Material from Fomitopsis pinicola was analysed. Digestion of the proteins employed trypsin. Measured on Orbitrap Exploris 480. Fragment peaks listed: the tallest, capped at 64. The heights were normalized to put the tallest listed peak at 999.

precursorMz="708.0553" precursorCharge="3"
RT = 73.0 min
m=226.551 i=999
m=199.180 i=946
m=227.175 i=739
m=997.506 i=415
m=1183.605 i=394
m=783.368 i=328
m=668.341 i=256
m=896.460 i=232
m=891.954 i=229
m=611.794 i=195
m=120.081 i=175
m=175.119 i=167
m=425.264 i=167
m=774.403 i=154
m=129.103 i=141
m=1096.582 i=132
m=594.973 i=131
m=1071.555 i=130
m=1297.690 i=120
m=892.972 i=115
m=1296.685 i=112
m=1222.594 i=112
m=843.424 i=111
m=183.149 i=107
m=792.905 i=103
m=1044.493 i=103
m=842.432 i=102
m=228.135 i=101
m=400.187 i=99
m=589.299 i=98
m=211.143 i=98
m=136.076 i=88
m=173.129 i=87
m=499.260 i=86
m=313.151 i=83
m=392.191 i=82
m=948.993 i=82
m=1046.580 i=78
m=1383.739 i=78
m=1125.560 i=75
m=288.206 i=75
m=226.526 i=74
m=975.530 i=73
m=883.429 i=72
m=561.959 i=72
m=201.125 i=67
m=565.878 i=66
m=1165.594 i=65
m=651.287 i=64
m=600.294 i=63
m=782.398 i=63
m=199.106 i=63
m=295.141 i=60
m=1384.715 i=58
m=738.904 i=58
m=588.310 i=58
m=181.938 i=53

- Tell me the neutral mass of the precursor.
  The value is 2121.144 Da, the product of (m/z − 1.00728) and 3.

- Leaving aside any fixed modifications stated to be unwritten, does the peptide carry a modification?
  No, there is none to report.

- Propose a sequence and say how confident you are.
  LILPTNSSLSVTLDQDHLR (near certain, 99%)

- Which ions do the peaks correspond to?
  175.119 -> y1; 288.206 -> y2; 425.264 -> y3; 668.341 -> y5; 783.368 -> y6; 392.191 -> y6++; 896.460 -> y7; 997.506 -> y8; 499.260 -> y8++; 1096.582 -> y9; 1183.605 -> y10; 1296.685 -> y11; 1383.739 -> y12; 792.905 -> y14++; 843.424 -> y15++; 891.954 -> y16++; 594.973 -> y16+++; 227.175 -> b2; 1165.594 -> y10-H2O; 883.429 -> y16-NH3++; 199.180 -> a2; 173.129 -> int SL-CO; 183.149 -> int LP-CO; 199.106 -> int PT; 201.125 -> int SL; 211.143 -> int LP; 295.141 -> int PTN-H2O; 313.151 -> int PTN; 1297.690 -> y11 M+1